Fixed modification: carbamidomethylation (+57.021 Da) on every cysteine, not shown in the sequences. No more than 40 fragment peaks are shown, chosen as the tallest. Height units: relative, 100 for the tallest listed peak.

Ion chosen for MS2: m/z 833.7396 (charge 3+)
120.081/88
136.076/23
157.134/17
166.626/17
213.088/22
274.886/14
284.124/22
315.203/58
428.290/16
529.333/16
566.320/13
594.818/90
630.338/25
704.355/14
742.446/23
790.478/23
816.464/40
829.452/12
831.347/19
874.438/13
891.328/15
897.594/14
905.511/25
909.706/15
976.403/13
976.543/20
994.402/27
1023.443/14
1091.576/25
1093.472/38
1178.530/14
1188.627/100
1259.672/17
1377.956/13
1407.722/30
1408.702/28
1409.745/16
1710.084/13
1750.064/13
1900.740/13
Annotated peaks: Imm-F 120.081, Imm-Y 136.076, a2 157.134, PD internal 213.088, APD internal 284.124, y3 315.203, y4 428.290, y5 529.333, y11++ 594.818, y12++ 630.338, y7 742.446, b8 831.347, y8 905.511, b9-H2O 976.403, y9 976.543, b9 994.402, y10 1091.576, b10 1093.472, y11 1188.627, y12 1259.672
ID: ALTEDEGDYVFAPDAYNVTLPAK, confident, 99%
Modified residues: none
Formula: C113H167N25O39
Error: +4.7 ppm
Cleavages seen: 12 of 22
From protein: Myosin-binding protein C, slow-type (MYBPC1, Q00872)
Residues: 493-515
Neutral mass: 2498.197 Da
Order taken from the database: A1-D8, N17-V18, P21-K23

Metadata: The sample under study is from Homo sapiens. Which fragmentation method? HCD.